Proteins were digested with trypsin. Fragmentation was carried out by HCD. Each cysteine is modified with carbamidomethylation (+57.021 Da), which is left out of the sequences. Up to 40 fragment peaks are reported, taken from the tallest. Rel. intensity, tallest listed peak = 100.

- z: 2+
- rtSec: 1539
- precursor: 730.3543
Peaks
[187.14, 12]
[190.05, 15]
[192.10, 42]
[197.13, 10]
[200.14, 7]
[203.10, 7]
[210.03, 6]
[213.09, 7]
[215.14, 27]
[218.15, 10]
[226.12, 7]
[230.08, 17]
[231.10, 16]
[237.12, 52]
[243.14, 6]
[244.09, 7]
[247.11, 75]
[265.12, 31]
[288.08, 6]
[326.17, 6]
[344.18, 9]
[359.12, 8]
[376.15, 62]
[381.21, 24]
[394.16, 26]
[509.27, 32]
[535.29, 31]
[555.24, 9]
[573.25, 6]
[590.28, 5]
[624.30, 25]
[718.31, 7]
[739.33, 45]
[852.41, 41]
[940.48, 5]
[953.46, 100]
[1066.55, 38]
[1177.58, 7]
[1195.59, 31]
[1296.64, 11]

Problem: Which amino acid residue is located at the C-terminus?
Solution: It is lysine (K).

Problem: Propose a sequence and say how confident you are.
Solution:
* YTEITIDDGAYAK, 0.99

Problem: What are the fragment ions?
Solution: 953.46 y9; 247.11 b2-H2O; 376.15 b3-H2O; 237.12 a2; 739.33 y7; 852.41 y8; 1066.55 y10; 509.27 y5; 1195.59 y11; 265.12 b2; 215.14 internal IT; 394.16 b3; 624.30 y6; 381.21 y3; 231.10 internal TE; 187.14 internal IT-CO; 1296.64 y12; 218.15 y2; 197.13 internal IT-H2O; 344.18 internal TEI; 359.12 internal DDGA; 213.09 internal TE-H2O; 200.14 y2-H2O; 244.09 internal DGA; 203.10 internal TE-CO; 1177.58 y11-H2O; 326.17 internal TEI-H2O; 243.14 internal EI; 288.08 internal DDG; 590.28 b5-H2O

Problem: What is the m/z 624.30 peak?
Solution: Peak m/z 624.30 -> y6: the last 6 residues (DGAYAK), charge 1+.

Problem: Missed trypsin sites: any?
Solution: None.

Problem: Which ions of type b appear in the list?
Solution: b2 and b3.